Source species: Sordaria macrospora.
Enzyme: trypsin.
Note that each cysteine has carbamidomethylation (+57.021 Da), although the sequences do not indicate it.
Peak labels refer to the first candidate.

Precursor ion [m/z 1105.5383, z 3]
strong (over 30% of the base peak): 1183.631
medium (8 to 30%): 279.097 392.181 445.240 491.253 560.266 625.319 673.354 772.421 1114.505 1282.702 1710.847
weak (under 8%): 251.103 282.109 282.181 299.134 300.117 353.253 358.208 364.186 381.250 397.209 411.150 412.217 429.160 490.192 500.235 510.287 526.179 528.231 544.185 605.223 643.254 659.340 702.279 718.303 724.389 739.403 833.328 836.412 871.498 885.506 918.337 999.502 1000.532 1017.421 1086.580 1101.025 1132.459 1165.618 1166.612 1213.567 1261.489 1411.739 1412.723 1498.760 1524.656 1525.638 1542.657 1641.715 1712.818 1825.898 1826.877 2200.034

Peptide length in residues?
30 amino acid residues.

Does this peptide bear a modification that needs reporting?
The answer is no.

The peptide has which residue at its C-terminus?
Residue: lysine (K).

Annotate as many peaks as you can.
mz,ion
251.103,a2
279.097,b2
282.109,PDS-H2O internal
282.181,PAI internal
299.134,PSN internal
300.117,PDS internal
358.208,y3
364.186,a3
381.250,IVPA internal
392.181,b3
412.217,PSNI internal
429.160,PDSE internal
445.240,y4
490.192,DPNY internal
491.253,b4
528.231,PDSEV internal
560.266,y5
625.319,PAIVED internal
659.340,b6
673.354,y6
772.421,b7
871.498,b8
885.506,y8
1000.532,b9
1086.580,y10
1165.618,y11-H2O
1166.612,y11-NH3
1183.631,y11
1282.702,y12
1411.739,y13
1498.760,y14
1710.847,y16
1825.898,y17
2200.034,y20

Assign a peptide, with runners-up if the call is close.
DYIVPAIVEDPNYDPDSEVPSNIVIDSPNK (confidence 99%)

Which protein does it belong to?
Splicing factor U2AF subunit (SMACR_00421, A0A8S8ZP96), residues 360 to 389.

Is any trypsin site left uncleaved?
It has none.